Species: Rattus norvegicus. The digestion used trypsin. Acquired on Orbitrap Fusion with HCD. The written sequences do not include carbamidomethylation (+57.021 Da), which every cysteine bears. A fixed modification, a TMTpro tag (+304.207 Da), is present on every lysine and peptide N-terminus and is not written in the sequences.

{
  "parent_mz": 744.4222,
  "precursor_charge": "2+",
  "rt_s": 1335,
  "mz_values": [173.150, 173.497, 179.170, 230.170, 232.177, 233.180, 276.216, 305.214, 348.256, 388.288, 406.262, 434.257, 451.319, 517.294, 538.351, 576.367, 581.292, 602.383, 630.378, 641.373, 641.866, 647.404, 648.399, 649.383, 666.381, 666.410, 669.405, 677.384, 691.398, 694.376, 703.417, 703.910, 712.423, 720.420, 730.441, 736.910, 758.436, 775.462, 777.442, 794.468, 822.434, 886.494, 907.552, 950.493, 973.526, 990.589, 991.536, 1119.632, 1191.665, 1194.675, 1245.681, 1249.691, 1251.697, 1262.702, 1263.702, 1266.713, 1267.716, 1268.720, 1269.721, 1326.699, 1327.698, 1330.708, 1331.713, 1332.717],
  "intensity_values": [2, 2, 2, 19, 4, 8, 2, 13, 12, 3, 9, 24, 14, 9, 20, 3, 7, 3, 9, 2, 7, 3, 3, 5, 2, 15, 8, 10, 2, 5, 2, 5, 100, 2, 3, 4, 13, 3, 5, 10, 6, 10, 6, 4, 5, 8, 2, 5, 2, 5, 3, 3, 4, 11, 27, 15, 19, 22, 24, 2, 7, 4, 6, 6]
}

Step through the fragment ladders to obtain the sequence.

The precursor at m/z 744.4222 with charge 2+ has a neutral mass of 1486.830 Da.

y fragments, read from the C-terminus, starting with one water and one proton (19.018):
y1 451.319: +432.301 = K(+304.21)
y2 538.351: +87.032 = S
y3 666.410: +128.059 = Q
y4 794.468: +128.058 = Q
y5 907.552: +113.084 = L/I
How far from the last y ion to MH+? 580.29 = tentatively E + M(+15.99), after taking off the terminal +304.21, order unknown

b fragments, read from the N-terminus, starting with one proton (1.007):
b1 434.257: +433.250 = E with the terminal +304.21
b2 581.292: +147.035 = M(+15.99)
b3 694.376: +113.084 = L/I
b4 822.434: +128.058 = Q
b5 950.493: +128.059 = Q
From the final b ion to the whole peptide (MH+ minus water): 519.33 = tentatively K(+304.21) + S, order unknown

The spectrum is assigned to EM[Oxidation]LQQSK, calculated mass 1486.831 Da. The ladders do not distinguish L from I.

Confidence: confident, 99%
Assignments: 451.32 is y1 | 538.35 is y2 | 666.41 is y3 | 794.47 is y4 | 907.55 is y5 | 434.26 is b1 | 581.29 is b2 | 694.38 is b3 | 822.43 is b4 | 950.49 is b5 | 648.40 is y3-H2O | 649.38 is y3-NH3 | 777.44 is y4-NH3 | 990.59 is y6-CH4SO | 517.29 is b2-CH4SO | 630.38 is b3-CH4SO | 758.44 is b4-CH4SO | 886.49 is b5-CH4SO | 973.53 is b6-CH4SO | 406.26 is a1 | 666.38 is a3 | 712.42 is precursor-CH4SO++ | 305.21 is tag ion